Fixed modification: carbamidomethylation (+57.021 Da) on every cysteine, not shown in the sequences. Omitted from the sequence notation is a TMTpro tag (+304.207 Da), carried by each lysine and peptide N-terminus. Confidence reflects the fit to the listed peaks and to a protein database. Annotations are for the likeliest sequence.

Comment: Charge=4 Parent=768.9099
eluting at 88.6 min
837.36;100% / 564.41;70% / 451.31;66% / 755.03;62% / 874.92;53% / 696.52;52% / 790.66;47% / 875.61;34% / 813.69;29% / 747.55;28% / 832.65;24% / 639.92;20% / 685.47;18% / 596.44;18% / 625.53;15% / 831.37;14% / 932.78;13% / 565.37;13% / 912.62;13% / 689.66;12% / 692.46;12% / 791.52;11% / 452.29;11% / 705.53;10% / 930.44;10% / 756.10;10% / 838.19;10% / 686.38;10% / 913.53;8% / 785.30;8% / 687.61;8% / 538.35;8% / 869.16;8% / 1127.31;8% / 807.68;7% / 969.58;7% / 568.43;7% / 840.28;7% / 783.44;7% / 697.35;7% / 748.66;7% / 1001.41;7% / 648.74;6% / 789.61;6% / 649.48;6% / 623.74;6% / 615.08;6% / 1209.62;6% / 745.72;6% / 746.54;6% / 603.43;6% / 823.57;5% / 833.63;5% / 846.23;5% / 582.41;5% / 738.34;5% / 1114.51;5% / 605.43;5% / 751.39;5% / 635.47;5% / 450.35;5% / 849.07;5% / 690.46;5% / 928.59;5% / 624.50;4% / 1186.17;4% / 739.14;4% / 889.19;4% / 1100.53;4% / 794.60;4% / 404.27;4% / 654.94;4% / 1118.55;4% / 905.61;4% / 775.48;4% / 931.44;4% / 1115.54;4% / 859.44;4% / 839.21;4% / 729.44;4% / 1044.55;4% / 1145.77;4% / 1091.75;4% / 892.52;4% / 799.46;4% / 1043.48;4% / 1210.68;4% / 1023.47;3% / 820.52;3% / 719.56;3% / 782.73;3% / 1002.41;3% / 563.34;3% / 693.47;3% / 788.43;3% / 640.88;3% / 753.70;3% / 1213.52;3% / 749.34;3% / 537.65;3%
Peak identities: 451.31 -> y1 | 564.41 -> y2 | 635.47 -> y3 | 692.46 -> y4 | 820.52 -> y5 | 625.53 -> y9++ | 747.55 -> y11++ | 832.65 -> y13++ | 932.78 -> y15++ | 404.27 -> b1 | 892.52 -> b7 | 1023.47 -> b8 | 1209.62 -> b10 | 705.53 -> b12++ | 755.03 -> b13++ | 790.66 -> b14++ | 912.62 -> b16++ | 696.52 -> b12-H2O++ | 452.29 -> y1 isotope | 565.37 -> y2 isotope | 693.47 -> y4 isotope | 1210.68 -> b10 isotope
Proposed sequence: VSN(+0.98)GAGTMSVSLVADENPFAQGALK
Estimated probability: 90%
Alternative assignments: none
Mods: deamidation on N3 | Chemical formula: C121[13C]14H220N30[15N]4O44S | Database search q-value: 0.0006 | Protein's organism: Homo sapiens | Neutral mass: 3071.610 Da | Stretches of unproven order: S2-T7, S9-V10, S11-L12, D15-E16, N17-A20

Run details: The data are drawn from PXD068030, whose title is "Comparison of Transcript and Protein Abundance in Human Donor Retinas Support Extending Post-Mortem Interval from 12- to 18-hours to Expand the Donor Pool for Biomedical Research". Derived from Homo sapiens. Sample details: material: retina (macular punch inferior to fovea); mixed in multiplex: post-mortem interval 12 h and 18 h, 7 donors; fraction: high pH fraction 27% acetonitrile. Digestion was done with trypsin. Acquired on Orbitrap Eclipse with CID. Low-resolution MS/MS; allow 0.5 m/z on fragment masses.